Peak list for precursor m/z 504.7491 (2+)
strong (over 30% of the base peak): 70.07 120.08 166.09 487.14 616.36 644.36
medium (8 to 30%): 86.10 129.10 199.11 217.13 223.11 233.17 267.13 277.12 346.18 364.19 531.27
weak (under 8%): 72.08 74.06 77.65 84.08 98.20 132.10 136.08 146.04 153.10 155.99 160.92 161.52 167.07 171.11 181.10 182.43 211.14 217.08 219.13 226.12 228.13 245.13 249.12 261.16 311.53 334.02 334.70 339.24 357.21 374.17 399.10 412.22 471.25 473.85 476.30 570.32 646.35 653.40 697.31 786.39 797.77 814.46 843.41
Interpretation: ARGWVTDGF (confidence 95%)
Chemical formula: C46H65N13O13; Monoisotopic mass: 1007.4825 Da; Matched intensity: 19%; Backbone bonds with an ion: 4 of 8; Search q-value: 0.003; Protein: Apolipoprotein C-III (APOC3, P02656); Position in protein: 59-67
Peaks accounted for: 120.08 is imm. F; 166.09 is y1; 223.11 is y2; 72.08 is imm. V; 570.32 is b5; 786.39 is b7; 843.41 is b8; 471.25 is b4; 74.06 is imm. T

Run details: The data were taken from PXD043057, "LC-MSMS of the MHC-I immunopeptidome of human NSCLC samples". Taxonomy: Homo sapiens. The sample: material: lung tumor tissue; clinical group: non-small cell lung carcinoma; extract: MHC class I immunoprecipitation (W6/32), eluted peptides. The peptides were analyzed without enzymatic digestion. Analysis was carried out on orbitrap.